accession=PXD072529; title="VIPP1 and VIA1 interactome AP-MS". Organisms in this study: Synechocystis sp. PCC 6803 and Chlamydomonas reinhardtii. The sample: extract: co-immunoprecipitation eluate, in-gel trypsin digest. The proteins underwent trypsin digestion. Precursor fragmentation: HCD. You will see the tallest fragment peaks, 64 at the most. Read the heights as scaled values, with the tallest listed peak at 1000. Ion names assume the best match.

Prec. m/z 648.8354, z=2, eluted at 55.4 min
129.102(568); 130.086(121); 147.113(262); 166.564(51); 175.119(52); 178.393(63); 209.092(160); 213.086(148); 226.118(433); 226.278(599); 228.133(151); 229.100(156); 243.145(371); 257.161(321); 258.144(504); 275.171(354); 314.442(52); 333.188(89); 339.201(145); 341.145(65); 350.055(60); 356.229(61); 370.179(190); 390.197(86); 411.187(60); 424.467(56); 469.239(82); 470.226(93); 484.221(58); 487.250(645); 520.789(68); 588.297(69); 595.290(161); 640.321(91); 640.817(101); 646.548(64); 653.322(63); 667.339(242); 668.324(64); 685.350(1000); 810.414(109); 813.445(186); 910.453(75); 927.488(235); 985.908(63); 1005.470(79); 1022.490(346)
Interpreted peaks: 129.102 y1-H2O, 130.086 y1-NH3, 147.113 y1, 213.086 internal PD, 228.133 internal LN, 229.100 a2, 243.145 internal NK, 257.161 y2-H2O, 258.144 y2-NH3, 275.171 y2, 341.145 internal PDQ, 356.229 internal LNK, 370.179 b3, 390.197 y3, 411.187 internal PTPD, 469.239 y4-H2O, 470.226 y4-NH3, 484.221 b4, 487.250 y4, 520.789 y9++, 588.297 y5, 595.290 b5-NH3, 640.321 precursor-NH3++, 640.817 precursor-NH3++ isotope, 667.339 y6-H2O, 668.324 y6-NH3, 685.350 y6, 810.414 b7, 813.445 y7, 910.453 y8-NH3, 927.488 y8, 1005.470 b9-NH3, 1022.490 b9
Possible peptides:
* C(+39.99)ILNKPTPDQK (medium, 75%)
* something unlisted (very low, 25%)
Neutral mass: 1295.656 Da